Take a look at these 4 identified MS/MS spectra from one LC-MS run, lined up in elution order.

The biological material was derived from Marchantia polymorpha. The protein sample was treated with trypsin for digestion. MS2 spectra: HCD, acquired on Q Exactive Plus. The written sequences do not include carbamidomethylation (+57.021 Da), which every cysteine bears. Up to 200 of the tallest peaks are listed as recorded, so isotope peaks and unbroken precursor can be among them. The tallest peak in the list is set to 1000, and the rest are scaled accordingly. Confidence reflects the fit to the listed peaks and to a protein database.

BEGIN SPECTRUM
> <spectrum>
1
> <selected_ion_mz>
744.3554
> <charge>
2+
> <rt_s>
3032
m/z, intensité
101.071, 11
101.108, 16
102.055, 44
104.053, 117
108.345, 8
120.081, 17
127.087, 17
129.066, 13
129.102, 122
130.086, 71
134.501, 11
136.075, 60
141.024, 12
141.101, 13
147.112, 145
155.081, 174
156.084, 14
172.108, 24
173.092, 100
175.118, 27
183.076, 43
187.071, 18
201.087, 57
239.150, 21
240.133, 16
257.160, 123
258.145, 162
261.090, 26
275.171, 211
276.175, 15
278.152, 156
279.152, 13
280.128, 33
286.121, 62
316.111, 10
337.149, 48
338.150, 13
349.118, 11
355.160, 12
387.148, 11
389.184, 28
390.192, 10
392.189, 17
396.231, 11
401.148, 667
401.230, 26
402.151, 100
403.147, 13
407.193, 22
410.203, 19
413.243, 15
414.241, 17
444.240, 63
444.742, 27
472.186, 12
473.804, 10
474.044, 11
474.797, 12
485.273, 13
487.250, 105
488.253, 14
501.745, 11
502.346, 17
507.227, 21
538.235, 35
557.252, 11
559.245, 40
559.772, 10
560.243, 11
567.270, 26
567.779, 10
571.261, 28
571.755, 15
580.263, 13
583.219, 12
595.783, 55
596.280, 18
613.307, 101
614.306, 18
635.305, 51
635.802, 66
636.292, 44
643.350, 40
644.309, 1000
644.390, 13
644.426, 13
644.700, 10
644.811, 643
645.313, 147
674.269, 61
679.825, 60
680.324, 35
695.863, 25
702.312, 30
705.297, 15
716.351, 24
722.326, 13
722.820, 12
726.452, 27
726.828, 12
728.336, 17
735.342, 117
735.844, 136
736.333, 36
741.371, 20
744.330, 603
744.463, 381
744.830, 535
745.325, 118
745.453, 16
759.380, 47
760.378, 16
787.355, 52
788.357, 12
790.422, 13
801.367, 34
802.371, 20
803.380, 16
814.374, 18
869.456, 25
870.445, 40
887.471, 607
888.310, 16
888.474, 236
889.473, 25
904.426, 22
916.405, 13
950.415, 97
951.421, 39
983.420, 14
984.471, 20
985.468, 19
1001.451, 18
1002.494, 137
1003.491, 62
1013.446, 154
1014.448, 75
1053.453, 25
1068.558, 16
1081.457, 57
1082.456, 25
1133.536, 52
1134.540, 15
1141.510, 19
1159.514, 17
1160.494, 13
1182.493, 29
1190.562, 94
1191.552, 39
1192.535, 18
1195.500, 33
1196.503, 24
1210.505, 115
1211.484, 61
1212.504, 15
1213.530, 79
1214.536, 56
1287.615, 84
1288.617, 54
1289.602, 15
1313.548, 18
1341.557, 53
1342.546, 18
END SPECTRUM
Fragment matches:
644.31,y11(2+)
401.15,internal PGMD
887.47,y7
888.47,y7 isotope
275.17,y2
155.08,internal PG
258.15,y2-NH3
147.11,y1
1002.49,y8
735.84,precursor-H2O(2+) isotope
257.16,y2-H2O
129.10,y1-H2O
735.34,precursor-H2O(2+)
104.05,immonium M
487.25,y4
613.31,internal PFRPD
402.15,internal PGMD isotope
173.09,a2
1190.56,y10
1287.62,y11
1213.53,b11
130.09,y1-NH3
635.80,y11-NH3(2+)
444.24,y7(2+)
286.12,internal PGM
1003.49,y8 isotope
679.83,y12(2+)
201.09,b2
1214.54,b11 isotope
595.78,y10(2+)
1288.62,y11 isotope
1133.54,y9
635.31,y11-H2O(2+)
337.15,b4-H2O
102.06,a1
183.08,b2-H2O
870.45,y7-NH3
643.35,y5
680.32,y12(2+) isotope
280.13,b3-H2O
444.74,y7(2+) isotope
567.27,y9(2+)
401.23,internal PFR
869.46,y7-H2O
889.47,y7 2nd isotope
741.37,internal PFRPDQ
1001.45,b9
596.28,y10(2+) isotope
614.31,internal PFRPD isotope
127.09,internal PG-CO
120.08,immonium F
101.11,immonium K
1134.54,y9 isotope
276.18,y2 isotope
156.08,internal PG isotope
488.25,y4 isotope
338.15,b4-H2O isotope
790.42,y6
355.16,b4
583.22,b6-H2O
101.07,immonium Q
Suggested sequence: EAPGMDPFRPDQK
Confidence: 90%
Formula: C64H98N18O21S
Theoretical neutral mass: 1486.6875 Da
Precursor error: +5.9 ppm
Share of listed intensity explained: 55%

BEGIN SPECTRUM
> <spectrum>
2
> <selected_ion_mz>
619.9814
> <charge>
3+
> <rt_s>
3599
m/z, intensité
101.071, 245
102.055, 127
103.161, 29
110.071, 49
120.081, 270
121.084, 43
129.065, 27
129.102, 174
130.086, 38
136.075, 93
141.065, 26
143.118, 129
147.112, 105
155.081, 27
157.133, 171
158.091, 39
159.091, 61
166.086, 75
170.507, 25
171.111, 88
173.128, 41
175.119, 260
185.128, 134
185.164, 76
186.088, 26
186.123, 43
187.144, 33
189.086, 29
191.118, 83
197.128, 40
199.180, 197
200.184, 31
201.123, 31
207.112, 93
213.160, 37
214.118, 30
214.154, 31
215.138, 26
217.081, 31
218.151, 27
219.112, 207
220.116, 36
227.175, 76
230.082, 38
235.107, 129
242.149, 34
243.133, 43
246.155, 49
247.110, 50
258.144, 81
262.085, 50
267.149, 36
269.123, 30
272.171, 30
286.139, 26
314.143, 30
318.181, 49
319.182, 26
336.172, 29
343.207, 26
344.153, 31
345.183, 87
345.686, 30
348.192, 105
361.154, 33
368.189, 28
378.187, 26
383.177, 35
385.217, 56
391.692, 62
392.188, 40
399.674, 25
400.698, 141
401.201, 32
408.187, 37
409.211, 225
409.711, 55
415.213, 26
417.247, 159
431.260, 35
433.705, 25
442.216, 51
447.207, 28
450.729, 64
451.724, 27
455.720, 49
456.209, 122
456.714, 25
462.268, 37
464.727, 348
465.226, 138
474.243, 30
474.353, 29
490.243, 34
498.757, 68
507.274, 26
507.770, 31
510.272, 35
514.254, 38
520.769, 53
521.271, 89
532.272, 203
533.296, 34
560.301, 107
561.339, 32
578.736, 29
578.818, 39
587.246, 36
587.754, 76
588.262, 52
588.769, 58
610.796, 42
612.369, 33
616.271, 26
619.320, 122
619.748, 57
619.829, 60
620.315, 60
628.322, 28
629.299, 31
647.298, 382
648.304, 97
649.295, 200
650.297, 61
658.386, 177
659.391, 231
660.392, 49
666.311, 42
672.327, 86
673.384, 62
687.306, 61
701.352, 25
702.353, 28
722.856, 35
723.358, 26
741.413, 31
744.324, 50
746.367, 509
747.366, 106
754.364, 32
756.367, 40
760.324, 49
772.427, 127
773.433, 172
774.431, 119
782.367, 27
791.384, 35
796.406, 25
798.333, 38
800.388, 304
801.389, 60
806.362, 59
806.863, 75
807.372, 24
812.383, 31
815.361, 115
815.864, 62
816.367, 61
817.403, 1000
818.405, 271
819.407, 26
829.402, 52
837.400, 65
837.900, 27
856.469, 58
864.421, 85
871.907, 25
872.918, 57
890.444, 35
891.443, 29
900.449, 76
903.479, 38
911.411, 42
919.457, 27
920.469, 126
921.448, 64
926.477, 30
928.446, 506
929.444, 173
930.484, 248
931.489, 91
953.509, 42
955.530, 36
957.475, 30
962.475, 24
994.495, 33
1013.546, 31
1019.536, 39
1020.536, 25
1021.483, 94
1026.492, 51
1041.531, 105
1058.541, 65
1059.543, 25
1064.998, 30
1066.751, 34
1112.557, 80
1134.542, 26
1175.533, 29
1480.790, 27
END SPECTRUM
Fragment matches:
817.40,y7
746.37,y6
928.45,b8
647.30,y5
464.73,b8(2+)
800.39,b7
818.41,y7 isotope
175.12,y1
930.48,y8
101.07,immonium Q
532.27,y4
929.44,b8 isotope
157.13,a2
417.25,y3
400.70,b7(2+)
465.23,b8(2+) isotope
185.13,b2
143.12,internal AV-CO
102.06,immonium E
456.21,b8-NH3(2+)
747.37,y6 isotope
1041.53,b9
648.30,y5 isotope
931.49,y8 isotope
521.27,b9(2+)
171.11,internal AV
672.33,b6
1112.56,b10
900.45,a8
1058.54,y9
837.40,y14(2+)
391.69,b7-H2O(2+)
801.39,b7 isotope
872.92,y15(2+)
520.77,y9-H2O(2+)
455.72,b8-H2O(2+)
243.13,internal LE
911.41,b8-NH3
392.19,b7-NH3(2+)
158.09,y1-NH3
242.15,internal QI
401.20,b7(2+) isotope
217.08,internal DT
214.15,internal QI-CO
189.09,internal DT-CO
837.90,y14(2+) isotope
215.14,internal LE-CO
819.41,y7 2nd isotope
286.14,internal AVD
1059.54,y9 isotope
456.71,b8-NH3(2+) isotope
Suggested sequence: LADRDTQQIAVDDLER
Confidence: 99%
Formula: C76H128N24O30
Theoretical neutral mass: 1856.9228 Da
Precursor error: -0.2 ppm
Share of listed intensity explained: 46%

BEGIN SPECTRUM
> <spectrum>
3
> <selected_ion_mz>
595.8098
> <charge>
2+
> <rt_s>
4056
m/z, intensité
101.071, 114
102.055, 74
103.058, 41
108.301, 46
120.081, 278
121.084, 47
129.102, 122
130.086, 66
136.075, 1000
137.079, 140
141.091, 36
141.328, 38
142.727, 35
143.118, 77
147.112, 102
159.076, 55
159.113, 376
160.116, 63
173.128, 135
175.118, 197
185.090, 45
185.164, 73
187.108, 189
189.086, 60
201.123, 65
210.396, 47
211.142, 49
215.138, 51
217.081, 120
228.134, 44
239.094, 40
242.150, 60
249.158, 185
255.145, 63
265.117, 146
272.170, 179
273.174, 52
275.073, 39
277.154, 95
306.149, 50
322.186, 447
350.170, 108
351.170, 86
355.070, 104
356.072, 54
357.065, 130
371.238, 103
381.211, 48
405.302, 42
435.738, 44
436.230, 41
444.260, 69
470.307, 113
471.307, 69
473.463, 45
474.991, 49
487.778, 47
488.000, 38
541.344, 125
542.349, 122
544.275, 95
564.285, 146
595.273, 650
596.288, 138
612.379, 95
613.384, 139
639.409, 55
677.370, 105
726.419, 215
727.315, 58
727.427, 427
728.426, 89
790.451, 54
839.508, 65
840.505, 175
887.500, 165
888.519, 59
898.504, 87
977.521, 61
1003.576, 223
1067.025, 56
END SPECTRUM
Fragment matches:
120.08,immonium F
175.12,y1
887.50,y7
564.29,y4
217.08,b2
101.07,immonium Q
677.37,y5
444.26,y7(2+)
189.09,a2
790.45,y6
487.78,y8(2+)
121.08,immonium F isotope
435.74,y7-NH3(2+)
436.23,y3
Suggested sequence: TDSPLIQFNR
Confidence: 99%
Formula: C52H83N15O17
Theoretical neutral mass: 1189.6091 Da
Precursor error: -3.4 ppm
Share of listed intensity explained: 15%
Source protein: non-specific serine/threonine protein kinase (AXG93_3873s1330, A0A176VKU9)

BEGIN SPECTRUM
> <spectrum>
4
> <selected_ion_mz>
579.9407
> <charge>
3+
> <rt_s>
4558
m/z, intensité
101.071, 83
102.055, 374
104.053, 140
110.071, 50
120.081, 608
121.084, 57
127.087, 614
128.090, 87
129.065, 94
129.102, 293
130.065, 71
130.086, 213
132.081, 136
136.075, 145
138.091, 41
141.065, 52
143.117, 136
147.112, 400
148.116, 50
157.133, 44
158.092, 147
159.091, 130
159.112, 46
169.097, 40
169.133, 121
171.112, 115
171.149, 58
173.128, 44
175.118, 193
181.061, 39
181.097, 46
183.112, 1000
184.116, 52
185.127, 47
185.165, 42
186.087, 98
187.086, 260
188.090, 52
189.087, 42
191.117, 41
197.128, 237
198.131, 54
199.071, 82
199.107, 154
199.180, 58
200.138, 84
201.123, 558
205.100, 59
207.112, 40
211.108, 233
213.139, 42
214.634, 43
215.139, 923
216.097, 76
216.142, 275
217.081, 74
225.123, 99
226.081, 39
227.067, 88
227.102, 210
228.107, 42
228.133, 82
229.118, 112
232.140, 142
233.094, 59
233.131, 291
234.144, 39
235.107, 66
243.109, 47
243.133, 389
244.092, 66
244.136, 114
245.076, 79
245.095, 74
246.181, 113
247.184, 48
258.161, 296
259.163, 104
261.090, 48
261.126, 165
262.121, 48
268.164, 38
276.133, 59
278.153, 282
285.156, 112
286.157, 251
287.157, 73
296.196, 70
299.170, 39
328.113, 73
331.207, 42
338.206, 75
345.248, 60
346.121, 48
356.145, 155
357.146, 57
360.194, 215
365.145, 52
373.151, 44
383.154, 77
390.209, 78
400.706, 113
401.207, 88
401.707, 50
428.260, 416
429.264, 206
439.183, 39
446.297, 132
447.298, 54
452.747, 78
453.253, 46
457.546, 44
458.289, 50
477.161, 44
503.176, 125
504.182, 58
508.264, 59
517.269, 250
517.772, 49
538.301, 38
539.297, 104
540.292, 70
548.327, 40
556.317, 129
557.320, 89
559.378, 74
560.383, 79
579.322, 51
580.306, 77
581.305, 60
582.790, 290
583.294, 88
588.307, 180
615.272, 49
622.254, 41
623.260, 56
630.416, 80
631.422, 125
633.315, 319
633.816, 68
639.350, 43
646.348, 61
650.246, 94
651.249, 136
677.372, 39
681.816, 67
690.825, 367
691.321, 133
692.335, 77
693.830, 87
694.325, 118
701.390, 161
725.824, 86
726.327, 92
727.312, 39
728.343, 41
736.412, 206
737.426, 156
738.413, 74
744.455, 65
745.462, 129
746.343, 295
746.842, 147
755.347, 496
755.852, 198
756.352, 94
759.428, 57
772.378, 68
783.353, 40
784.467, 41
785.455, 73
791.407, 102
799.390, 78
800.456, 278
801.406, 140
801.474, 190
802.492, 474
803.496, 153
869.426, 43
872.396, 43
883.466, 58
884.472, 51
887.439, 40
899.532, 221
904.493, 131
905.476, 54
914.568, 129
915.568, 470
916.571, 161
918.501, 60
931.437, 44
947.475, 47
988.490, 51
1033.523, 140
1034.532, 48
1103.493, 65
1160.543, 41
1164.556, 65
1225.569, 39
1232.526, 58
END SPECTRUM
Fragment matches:
201.12,a2
755.35,y12(2+)
147.11,y1
102.06,a1
690.83,y11(2+)
633.32,y10(2+)
746.34,y12-H2O(2+)
129.10,y1-H2O
582.79,y9(2+)
278.15,y2
517.27,y8(2+)
211.11,b2-H2O
130.09,y1-NH3
755.85,y12(2+) isotope
261.13,y2-NH3
746.84,y12-H2O(2+) isotope
104.05,immonium M
1033.52,y8
691.32,y11(2+) isotope
904.49,y7
229.12,b2
791.41,y6
756.35,y12(2+) 2nd isotope
583.29,y9(2+) isotope
452.75,y7(2+)
692.34,y5
328.11,internal EDT-H2O
633.82,y10(2+) isotope
681.82,y11-H2O(2+)
508.26,y8-H2O(2+)
148.12,y1 isotope
517.77,y8(2+) isotope
1034.53,y8 isotope
346.12,internal EDT
453.25,y7(2+) isotope
477.16,internal EDTM
Suggested sequence: EVEDTMEIVREEMK
Confidence: 99%
Formula: C71H120N18O28S2
Theoretical neutral mass: 1736.7961 Da
Precursor error: +2.4 ppm
Share of listed intensity explained: 26%
Source protein: Kinesin motor domain-containing protein (Mp_1g23880, A0AAF6ATM3)
Probably co-isolated: EILGNALTVVK/2 at m/z 578.85, with b2 243.13, y2 246.18, y3 345.25, y4 446.30, y5 559.38, y6 630.42, y7 744.46, y9 914.57